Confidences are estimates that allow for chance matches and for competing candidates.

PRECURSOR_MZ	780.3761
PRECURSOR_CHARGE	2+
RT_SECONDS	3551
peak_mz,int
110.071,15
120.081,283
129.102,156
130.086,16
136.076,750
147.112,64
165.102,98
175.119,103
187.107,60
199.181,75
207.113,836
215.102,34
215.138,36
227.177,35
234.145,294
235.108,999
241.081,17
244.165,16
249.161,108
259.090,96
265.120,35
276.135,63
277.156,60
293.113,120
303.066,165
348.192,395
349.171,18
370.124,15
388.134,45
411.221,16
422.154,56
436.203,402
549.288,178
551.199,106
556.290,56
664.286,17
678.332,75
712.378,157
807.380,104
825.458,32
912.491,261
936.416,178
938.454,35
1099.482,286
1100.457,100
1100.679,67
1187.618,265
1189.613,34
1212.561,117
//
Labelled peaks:
y1 +K: 147.112
y2 +S: 234.145
y3 +D: 349.171
y4 +S: 436.203
y5 +I: 549.288
y6 +E: 678.332
y7 +E: 807.380
y8 +E: 936.416
y9 +Y: 1099.482
y10 +L: 1212.561
b2 +AY: 235.108
b3 +L: 348.192
y1-H2O: 129.102
y1-NH3: 130.086
a2: 207.113
LL-CO internal: 199.181
LL internal: 227.177
EE-H2O internal: 241.081
YL-CO internal: 249.161
EE internal: 259.090
YE-CO internal: 265.120
YL internal: 277.156
YE internal: 293.113
EEE-H2O internal: 370.124
EEE internal: 388.134
YEE internal: 422.154
YEEE internal: 551.199
Y immonium: 136.076
Ranking:
- AYLLYEEEISDSK, probability 50%
- AYILYEEEISDSK, probability 50%
Leucine and isoleucine cannot be told apart here.
Measured neutral mass: 1558.738 Da

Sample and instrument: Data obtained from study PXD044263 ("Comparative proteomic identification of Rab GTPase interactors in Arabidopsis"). Organism of origin: Arabidopsis thaliana. The proteins were cleaved with trypsin. Mass spectrometer used: Q Exactive.